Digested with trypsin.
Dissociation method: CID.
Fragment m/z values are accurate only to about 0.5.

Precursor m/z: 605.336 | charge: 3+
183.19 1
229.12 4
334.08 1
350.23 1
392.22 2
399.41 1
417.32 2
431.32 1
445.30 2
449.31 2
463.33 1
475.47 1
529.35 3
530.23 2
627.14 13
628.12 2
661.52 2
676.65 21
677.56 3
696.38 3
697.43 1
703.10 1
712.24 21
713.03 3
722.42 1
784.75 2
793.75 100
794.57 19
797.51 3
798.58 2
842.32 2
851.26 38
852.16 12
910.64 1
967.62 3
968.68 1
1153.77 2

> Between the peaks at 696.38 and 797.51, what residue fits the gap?
With a residue mass of 101.05, threonine (T) matches the gap of 101.13.

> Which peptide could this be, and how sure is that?
1. IDYAVVWGLTGEHLLK (very strong, 99%)

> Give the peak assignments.
m/z 696.38: y(6)+
m/z 797.51: y(7)+
m/z 967.62: y(9)+
m/z 627.14: y(11)++
m/z 676.65: y(12)++
m/z 712.24: y(13)++
m/z 793.75: y(14)++
m/z 529.35: y(14)+++
m/z 851.26: y(15)++
m/z 229.12: b(2)+
m/z 392.22: b(3)+
m/z 697.43: y(6)+ isotope
m/z 968.68: y(9)+ isotope

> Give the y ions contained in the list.
y6, y7, y9, y11, y12, y13, y14 and y15.